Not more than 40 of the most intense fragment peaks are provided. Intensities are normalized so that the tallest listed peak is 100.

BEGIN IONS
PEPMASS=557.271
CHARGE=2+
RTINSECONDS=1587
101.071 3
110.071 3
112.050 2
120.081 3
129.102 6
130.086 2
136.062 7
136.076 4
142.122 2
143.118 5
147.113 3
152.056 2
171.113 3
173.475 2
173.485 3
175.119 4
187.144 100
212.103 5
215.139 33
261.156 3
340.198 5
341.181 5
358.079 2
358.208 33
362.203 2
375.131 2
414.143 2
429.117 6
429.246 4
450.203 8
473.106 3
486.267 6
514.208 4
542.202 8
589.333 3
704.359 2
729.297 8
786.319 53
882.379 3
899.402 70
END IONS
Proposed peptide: TIIGY[+79.9663]GAPNK
Estimated probability: 99%
PTMs: phosphorylation on Y5; Theoretical neutral mass: 1112.5267 Da; Matched intensity: 87%; Backbone bonds with an ion: 8 of 9; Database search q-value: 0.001; Source protein: Transketolase (tkt, T0BI13); Location: 248-257; Observed mass: 1112.527 Da
Assigned peaks: y1-18 (129.10), y1-17 (130.09), Imm-Y (136.08), int IG-28 (143.12), y1 (147.11), int IG (171.11), a2 (187.14), int PN (212.10), b2 (215.14), y2 (261.16), y3-18 (340.20), y3-17 (341.18), int GY[+79.9663]G (358.08), y3 (358.21), int IGY[+79.9663] (414.14), int GY[+79.9663]GA (429.12), y4 (429.25), y8(2+) (450.20), y5 (486.27), y6 (729.30), y7 (786.32), y8-17 (882.38), y8 (899.40)

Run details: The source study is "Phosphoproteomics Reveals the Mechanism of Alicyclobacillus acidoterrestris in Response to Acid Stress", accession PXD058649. Derived from Alicyclobacillus acidoterrestris. Conditions of this sample: material: cells; medium: AAM medium. Protease used: trypsin. Fragmentation by HCD; spectra measured on Q Exactive HF.